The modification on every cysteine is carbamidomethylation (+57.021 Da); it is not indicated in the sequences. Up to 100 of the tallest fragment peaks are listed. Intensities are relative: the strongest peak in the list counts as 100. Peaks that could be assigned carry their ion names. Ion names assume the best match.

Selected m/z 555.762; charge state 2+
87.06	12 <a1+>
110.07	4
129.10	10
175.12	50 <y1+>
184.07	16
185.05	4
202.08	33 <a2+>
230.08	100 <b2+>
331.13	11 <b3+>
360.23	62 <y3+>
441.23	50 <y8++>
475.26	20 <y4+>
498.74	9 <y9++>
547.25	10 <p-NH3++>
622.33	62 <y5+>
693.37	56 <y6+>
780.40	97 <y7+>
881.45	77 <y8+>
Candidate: NDTSAFDGKR
ID confidence: 99%
Mods: none
Elemental formula: C45H71N15O18
Monoisotopic mass: 1109.5102 Da
Share of listed intensity explained: 95%
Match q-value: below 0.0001
Protein match: Phosphoribosylaminoimidazole-succinocarboxamide synthase (purC, Q88NG9)
Location: 30-39
Species: Pseudomonas putida
Measured neutral mass: 1109.509 Da
Order not shown by the fragments: G8-K9

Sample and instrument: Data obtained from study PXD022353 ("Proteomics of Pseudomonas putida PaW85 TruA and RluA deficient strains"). This sample is of Pseudomonas putida KT2440 origin. Conditions of this sample: strain: PaW85 (KT2440 isogenic); material: whole cells; genotype: truA deletion; medium: M9 glucose + casamino acids; time: mid-log phase. The digest was prepared with trypsin. Acquisition instrument: LTQ Orbitrap XL.